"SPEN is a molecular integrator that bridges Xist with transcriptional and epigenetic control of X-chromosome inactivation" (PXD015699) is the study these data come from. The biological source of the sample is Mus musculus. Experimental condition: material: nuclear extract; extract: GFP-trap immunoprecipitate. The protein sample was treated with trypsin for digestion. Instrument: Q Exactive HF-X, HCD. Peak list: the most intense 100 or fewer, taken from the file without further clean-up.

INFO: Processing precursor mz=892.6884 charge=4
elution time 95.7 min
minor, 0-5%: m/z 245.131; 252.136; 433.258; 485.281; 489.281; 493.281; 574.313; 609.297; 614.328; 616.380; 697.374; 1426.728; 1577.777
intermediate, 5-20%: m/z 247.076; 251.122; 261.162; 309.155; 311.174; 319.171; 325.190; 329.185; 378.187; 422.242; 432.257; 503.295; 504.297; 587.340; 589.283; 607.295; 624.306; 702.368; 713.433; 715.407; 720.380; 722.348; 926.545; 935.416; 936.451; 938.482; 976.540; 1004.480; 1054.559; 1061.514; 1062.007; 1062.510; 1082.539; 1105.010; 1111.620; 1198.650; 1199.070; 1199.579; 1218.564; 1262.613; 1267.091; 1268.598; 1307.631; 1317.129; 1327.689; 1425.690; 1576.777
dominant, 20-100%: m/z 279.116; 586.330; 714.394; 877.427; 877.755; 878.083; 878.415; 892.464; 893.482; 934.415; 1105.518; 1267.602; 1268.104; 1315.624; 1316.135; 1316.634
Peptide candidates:
- FMVQTIFAPPNISDMEAVWKEAKPDELMDSK: 90%
Error: +3.1 ppm
Matched intensity: 60%
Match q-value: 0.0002
Protein: Vesicle-associated membrane protein-associated protein A (Vapa, Q9WV55)
Residues: 95-125
Stretches of unproven order: F1-M2, Q4-T5, F7-A8, N11-I12, D14-V18, W19-K20, E21-A22, P24-D25, E26-K31
Ions assigned: {"245.131": "LM internal", "247.076": "DM internal", "251.122": "a(2)", "261.162": "IF internal", "279.116": "b(2)", "309.155": "PPN internal", "311.174": "VQT-18 internal", "325.190": "PNI internal", "329.185": "VQT internal", "378.187": "b(3)", "422.242": "PPNI internal", "589.283": "b(5)-18", "607.295": "b(5)", "702.368": "b(6)-18", "720.380": "b(6)", "722.348": "y(6)", "877.427": "y(23)^3", "877.755": "y(23)^3 M+1", "878.083": "y(23)^3 M+2", "878.415": "y(23)^3 M+3", "934.415": "y(8)", "935.416": "y(8) M+1", "938.482": "b(8)", "1061.514": "y(18)^2", "1062.007": "y(18)^2 M+1", "1062.510": "y(9)", "1105.010": "y(19)^2", "1105.518": "y(19)^2 M+1", "1218.564": "y(21)^2", "1262.613": "y(11)", "1267.091": "y(22)^2", "1267.602": "y(22)^2 M+1", "1268.104": "y(22)^2 M+2", "1268.598": "y(22)^2 M+3", "1315.624": "y(23)^2", "1316.135": "y(23)^2 M+1", "1316.634": "y(23)^2 M+2", "1317.129": "y(23)^2 M+3", "1576.777": "y(13)", "1577.777": "y(13) M+1"}